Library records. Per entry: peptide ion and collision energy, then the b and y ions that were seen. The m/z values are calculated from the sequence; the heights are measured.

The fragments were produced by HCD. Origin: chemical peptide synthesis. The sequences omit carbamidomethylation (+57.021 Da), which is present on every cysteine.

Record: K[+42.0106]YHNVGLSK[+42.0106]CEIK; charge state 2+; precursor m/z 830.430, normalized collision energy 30
147.113	19	y1
260.197	19	y2
334.176	5	b2
471.235	36	b3
549.270	18	y4
585.278	27	b4
663.845	100	y11++
684.346	36	b5
719.376	6	y5
745.377	5	y12++
806.408	26	y6
854.452	21	b7
941.484	7	b8
976.513	60	y8
1075.582	41	y9
1111.589	5	b9
1189.625	47	y10
1326.683	21	y11
1400.663	15	b11
1513.747	5	b12

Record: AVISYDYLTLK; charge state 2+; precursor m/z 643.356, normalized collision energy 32
147.113	4	y1
171.113	52	b2
260.197	7	y2
284.197	12	b3
361.245	19	y3
371.229	5	b4
474.329	9	y4
534.292	5	b5
637.392	17	y5
752.419	27	y6
915.482	38	y7
1002.514	100	y8
1115.598	47	y9

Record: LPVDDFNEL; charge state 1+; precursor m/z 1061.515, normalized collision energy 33
211.144	100	b2
310.213	21	b3
375.187	8	y3
425.239	51	b4
522.256	27	y4
540.266	96	b5
687.335	29	b6
801.378	27	b7
930.420	33	b8
948.431	27	y8

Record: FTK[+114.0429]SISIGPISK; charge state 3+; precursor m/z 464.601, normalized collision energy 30
147.113	3	y1
222.644	10	y4++
234.145	27	y2
249.123	8	b2
251.155	8	y5++
307.697	4	y6++
347.229	6	y3
351.213	2	y7++
389.708	2	b6++
444.282	27	y4
451.271	1	y9++
491.261	3	b3
501.303	100	y5
572.340	2	y10++
578.293	9	b4
614.387	30	y6
691.377	5	b5
701.419	47	y7
778.409	13	b6
814.503	3	y8
901.535	3	y9

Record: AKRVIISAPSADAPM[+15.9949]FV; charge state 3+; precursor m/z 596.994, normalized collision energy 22
118.086	8	y1
265.155	58	y2
341.242	1	b6++
412.190	3	y3
420.277	13	b8++
468.803	3	b9++
512.319	3	b10++
547.838	3	b11++
580.280	2	y5
605.351	12	b12++
640.870	62	b13++
681.477	1	b6
689.396	4	b14++
762.914	100	b15++
836.448	18	b16++
839.546	8	b8
950.429	2	y9
1280.732	2	b13

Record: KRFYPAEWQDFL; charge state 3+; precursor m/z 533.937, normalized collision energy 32
132.102	56	y1
279.170	15	y2
382.216	6	b6++
446.737	24	b7++
539.777	26	b8++
595.335	21	b4
603.806	27	b9++
661.320	100	b10++
692.388	5	b5
734.854	4	b11++
763.425	13	b6
892.468	57	b7
1078.547	12	b8
1321.632	7	b10

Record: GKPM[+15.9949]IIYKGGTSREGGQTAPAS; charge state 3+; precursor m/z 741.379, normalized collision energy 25
186.124	5	b2
274.140	69	y3
345.177	4	y4
543.296	1	b5
656.380	1	b6
819.443	1	b7
824.927	1	b16++
888.957	4	b17++
939.481	9	b18++
974.999	100	b19++
1019.007	11	y20++
1059.044	1	b21++

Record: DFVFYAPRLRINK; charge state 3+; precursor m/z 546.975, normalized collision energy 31
263.103	36	b2
362.171	9	b3
448.793	5	y7++
484.312	12	y8++
565.843	43	y9++
639.378	100	y10++
688.912	50	y11++

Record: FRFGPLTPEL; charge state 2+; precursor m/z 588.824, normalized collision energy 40
132.102	17	y1
261.145	17	y2
303.163	10	b5++
304.177	21	b2
358.197	100	y3
410.229	4	b7++
451.245	4	b3
458.756	2	b8++
459.245	7	y4
508.267	26	b4
605.319	9	b5
718.404	39	b6
819.451	61	b7
916.504	2	b8
1045.547	11	b9

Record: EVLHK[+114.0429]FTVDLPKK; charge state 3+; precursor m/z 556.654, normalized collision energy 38
147.113	22	y1
229.118	14	b2
243.176	2	y4++
275.208	16	y2
300.689	2	y5++
350.224	3	y6++
372.261	100	y3
474.282	7	y8++
479.261	6	b4
485.261	3	b7++
485.345	35	y4
595.351	2	y9++
600.372	46	y5
663.880	11	y10++
699.440	23	y6
720.422	5	y11++
721.399	4	b5
800.488	20	y7
868.468	3	b6
947.556	12	y8
1068.584	3	b8
1189.694	6	y9

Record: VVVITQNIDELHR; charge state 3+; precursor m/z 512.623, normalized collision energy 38
175.119	79	y1
199.144	100	b2
298.213	19	b3
312.178	31	y2
335.169	4	y5++
411.297	4	b4
425.262	29	y3
448.733	5	y7++
554.305	48	y4
563.286	9	y9++
669.331	89	y5
681.375	45	b12++
782.416	35	y6
896.458	78	y7
1024.517	19	y8
1125.565	51	y9
1238.649	6	y10

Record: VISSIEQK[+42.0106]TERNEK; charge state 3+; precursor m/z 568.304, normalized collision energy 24
213.160	7	b2
602.302	3	y9++
658.844	3	y10++
702.360	5	y11++
745.876	100	y12++
802.418	8	y13++

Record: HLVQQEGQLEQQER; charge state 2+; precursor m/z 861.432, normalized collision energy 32
175.119	10	y1
251.150	100	b2
304.162	3	y2
350.219	27	b3
432.220	5	y3
478.277	12	b4
560.279	14	y4
606.336	8	b5
689.321	10	y5
735.378	8	b6
736.360	3	y12++
792.400	3	b7
802.405	10	y6
920.458	5	b8
930.464	5	y7
987.485	35	y8
1033.542	4	b9
1116.528	23	y9
1162.585	4	b10
1244.587	26	y10
1372.645	44	y11
1471.714	81	y12
1547.745	3	b13
1584.798	14	y13

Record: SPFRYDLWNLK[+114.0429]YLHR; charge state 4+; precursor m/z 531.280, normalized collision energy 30
156.593	5	y2++
175.119	29	y1
185.092	16	b2
213.135	3	y3++
244.634	3	b4++
294.666	7	y4++
312.178	39	y2
383.680	24	b6++
415.228	5	y8+++
415.735	31	y5++
425.262	32	y3
440.222	7	b7++
472.277	45	y6++
488.262	4	b4
529.299	74	y7++
533.261	9	b8++
588.325	100	y4
590.283	11	b9++
597.653	8	y12+++
622.338	47	y8++
646.676	99	y13+++
678.880	18	y9++
679.027	68	y14+++
766.352	41	b6
830.463	36	y5
879.436	45	b7
943.547	10	y6
1057.590	6	y7
1065.515	6	b8
1179.558	3	b9